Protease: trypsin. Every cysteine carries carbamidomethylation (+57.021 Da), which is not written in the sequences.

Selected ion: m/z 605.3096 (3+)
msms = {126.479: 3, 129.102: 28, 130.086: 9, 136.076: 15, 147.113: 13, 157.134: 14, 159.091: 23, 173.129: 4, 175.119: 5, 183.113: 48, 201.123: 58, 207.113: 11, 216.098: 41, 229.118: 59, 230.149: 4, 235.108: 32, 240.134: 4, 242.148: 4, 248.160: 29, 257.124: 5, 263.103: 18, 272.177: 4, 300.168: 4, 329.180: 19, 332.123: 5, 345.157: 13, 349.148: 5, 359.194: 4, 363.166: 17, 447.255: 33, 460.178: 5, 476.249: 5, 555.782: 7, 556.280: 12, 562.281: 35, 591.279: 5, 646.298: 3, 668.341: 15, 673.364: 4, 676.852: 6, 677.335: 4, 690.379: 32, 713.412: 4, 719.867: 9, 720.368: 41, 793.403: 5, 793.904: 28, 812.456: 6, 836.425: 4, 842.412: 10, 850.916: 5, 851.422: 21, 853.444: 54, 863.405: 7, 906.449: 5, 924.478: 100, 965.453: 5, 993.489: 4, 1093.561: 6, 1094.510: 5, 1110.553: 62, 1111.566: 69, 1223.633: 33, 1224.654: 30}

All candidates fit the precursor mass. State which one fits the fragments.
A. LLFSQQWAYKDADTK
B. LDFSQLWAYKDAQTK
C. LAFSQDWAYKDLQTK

Answer: B
Series b and y, matched ions: 4 for A, 14 for B and 4 for C.

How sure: very strong, 99%
Peak annotations:
| m/z | ion |
|---|---|
| 129.102 | y1-H2O |
| 130.086 | y1-NH3 |
| 136.076 | Imm-Y |
| 147.113 | y1 |
| 159.091 | Imm-W |
| 201.123 | a2 |
| 207.113 | FS-CO internal |
| 216.098 | SQ internal |
| 229.118 | b2 |
| 230.149 | y2-H2O |
| 235.108 | FS internal |
| 242.148 | QL internal |
| 248.160 | y2 |
| 263.103 | DF internal |
| 272.177 | LW-CO internal |
| 300.168 | LW internal |
| 329.180 | SQL internal |
| 345.157 | FSQ-H2O internal |
| 359.194 | y3-NH3 |
| 363.166 | FSQ internal |
| 447.255 | y4 |
| 476.249 | FSQL internal |
| 555.782 | y9²⁺ |
| 562.281 | y5 |
| 591.279 | b5 |
| 690.379 | y6 |
| 793.403 | y13²⁺ |
| 836.425 | y7-NH3 |
| 842.412 | y14-NH3²⁺ |
| 850.916 | y14²⁺ |
| 853.444 | y7 |
| 924.478 | y8 |
| 1110.553 | y9 |
| 1111.566 | y9 iso1 |
| 1223.633 | y10 |